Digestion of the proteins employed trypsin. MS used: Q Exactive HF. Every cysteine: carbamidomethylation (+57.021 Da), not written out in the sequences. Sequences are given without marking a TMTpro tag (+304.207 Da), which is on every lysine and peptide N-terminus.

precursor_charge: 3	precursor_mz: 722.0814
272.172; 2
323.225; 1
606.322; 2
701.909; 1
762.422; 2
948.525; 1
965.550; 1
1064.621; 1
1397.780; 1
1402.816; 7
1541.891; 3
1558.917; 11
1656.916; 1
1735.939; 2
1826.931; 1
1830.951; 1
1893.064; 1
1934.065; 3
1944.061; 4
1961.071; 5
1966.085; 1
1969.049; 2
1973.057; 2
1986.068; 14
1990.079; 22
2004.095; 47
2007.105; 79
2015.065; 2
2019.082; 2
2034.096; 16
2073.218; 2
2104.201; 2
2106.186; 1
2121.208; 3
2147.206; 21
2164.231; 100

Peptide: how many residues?
12 residues long.

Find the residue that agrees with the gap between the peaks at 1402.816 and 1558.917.
The gap amounts to 156.101; the matching residue is arginine (R) at residue mass 156.101.

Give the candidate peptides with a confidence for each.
{"WDRPQIVCTKPR": 0.99}

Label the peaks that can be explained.
y2+ (272.17); y5+ (965.55); y6+ (1064.62); y9+ (1402.82); y9++ (701.91); y10+ (1558.92); b2+ (606.32); b3+ (762.42); b10+ (1893.06); y5-NH3+ (948.53); y10-NH3+ (1541.89); y11-NH3+ (1656.92); prec+ (2164.23)